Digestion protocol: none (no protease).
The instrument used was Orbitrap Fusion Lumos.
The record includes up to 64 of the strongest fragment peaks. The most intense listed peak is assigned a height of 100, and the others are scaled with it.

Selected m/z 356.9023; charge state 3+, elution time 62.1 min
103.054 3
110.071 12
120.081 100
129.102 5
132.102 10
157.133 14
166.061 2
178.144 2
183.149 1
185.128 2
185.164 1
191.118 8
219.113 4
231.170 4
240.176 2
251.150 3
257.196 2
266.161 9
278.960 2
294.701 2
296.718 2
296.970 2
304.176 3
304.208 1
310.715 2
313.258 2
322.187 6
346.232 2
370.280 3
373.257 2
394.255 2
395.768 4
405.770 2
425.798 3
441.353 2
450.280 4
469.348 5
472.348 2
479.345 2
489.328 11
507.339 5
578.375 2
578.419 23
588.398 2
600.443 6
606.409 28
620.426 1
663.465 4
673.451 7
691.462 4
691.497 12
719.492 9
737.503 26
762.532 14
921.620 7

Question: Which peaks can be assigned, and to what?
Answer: 132.102 -> y1 +L | 231.170 -> y2 +V | 472.348 -> y4 +KI | 600.443 -> y5 +K | 737.503 -> y6 +H | 425.798 -> y7++ +I | 921.620 -> y8 +A | 219.113 -> b2 +FA | 191.118 -> a2 | 157.133 -> int. AI-CO | 185.128 -> int. AI | 251.150 -> int. IH | 257.196 -> int. KK | 266.161 -> int. HK | 322.187 -> int. AIH | 370.280 -> int. KKI | 394.255 -> int. HKK | 450.280 -> int. AIHK | 469.348 -> int. KKIV | 507.339 -> int. IHKK | 110.071 -> immonium H | 120.081 -> immonium F

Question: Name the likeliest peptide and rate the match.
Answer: FAIHKKIVL
Certainty: almost certain

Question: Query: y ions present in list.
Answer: y1, y2, y4, y5, y6, y7 and y8.